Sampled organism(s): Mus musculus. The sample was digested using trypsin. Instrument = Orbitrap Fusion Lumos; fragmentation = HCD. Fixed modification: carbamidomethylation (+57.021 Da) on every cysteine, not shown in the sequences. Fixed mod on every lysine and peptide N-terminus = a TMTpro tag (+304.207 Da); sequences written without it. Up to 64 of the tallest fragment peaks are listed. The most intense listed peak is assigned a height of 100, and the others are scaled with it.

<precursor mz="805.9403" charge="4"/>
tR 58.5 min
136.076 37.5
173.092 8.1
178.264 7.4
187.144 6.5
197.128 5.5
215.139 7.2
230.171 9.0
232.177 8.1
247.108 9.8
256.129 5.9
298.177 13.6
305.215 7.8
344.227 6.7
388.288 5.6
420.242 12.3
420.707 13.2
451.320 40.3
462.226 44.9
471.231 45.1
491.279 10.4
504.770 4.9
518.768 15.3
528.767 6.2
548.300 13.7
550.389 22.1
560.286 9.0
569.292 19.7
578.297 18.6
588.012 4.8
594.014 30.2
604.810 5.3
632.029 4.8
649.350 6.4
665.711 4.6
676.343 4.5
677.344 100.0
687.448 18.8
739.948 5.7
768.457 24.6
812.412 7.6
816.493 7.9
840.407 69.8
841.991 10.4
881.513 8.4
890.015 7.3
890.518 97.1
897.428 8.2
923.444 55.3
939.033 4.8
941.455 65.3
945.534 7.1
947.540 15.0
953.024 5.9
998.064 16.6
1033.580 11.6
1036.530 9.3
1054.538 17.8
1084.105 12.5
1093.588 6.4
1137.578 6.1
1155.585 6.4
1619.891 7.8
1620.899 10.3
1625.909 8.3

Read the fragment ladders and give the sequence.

Neutral precursor mass: 3219.732 Da, from m/z 805.9403 at charge 4+.

y series read C-terminus first; origin at water plus a proton (19.018):
y1 451.320: +432.302 = K(+304.21)
y2 550.389: +99.069 = V
y3 687.448: +137.059 = H
y4 816.493: +129.045 = E
y5 945.534: +129.041 = E
Step from the last y ion to MH+: 2275.21 = residues not identified by this step

With a proton (1.007) as the starting point, the b ladder from the N-terminus reads:
b1 420.242: +419.235 = D with the terminal +304.21
b2 491.279: +71.037 = A
b3 548.300: +57.021 = G
b4 677.344: +129.044 = E
b5 840.407: +163.063 = Y
b6 941.455: +101.048 = T
b7 1054.538: +113.083 = L/I
b8 1155.585: +101.047 = T

Joining the ladders at b 1155.585 and y 945.534: 1120.63 = residues not identified by this step

Together the steps give DAGEYTLT{1120.63}EEHVK, with each open stretch written as its mass. L is written for L/I.

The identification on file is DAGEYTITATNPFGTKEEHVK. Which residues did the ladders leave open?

1120.63 Da is ATNPFGTK[TMTpro], whose residues add up to 1120.620.
The peptide's calculated mass is 3219.723 Da.

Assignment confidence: very strong
Ions assigned: b4 677.344 | y10^2+ 890.518 | b5 840.407 | b6 941.455 | b6-18 923.444 | y1 451.320 | imm Y 136.076 | y10^3+ 594.014 | y8^2+ 768.457 | y2 550.389 | y3 687.448 | b7 1054.538 | y12^2+ 998.064 | y11^2+ 947.540 | b3 548.300 | y14^2+ 1084.105 | b1 420.242 | y13^2+ 1033.580 | y9^2+ 841.991 | b2 491.279 | b7-18 1036.530 | y10-18^2+ 881.513 | internal TA 173.092 | y4 816.493 | cleaved tag 305.215 | a5 812.412 | internal TI 215.139 | y5 945.534 | y3^2+ 344.227 | internal TI-28 187.144 | b8 1155.585 | a4 649.350 | b8-18 1137.578 | y7^2+ 739.948 | internal TI-18 197.128 | y11^3+ 632.029 | y11-17^2+ 939.033 | y12^3+ 665.711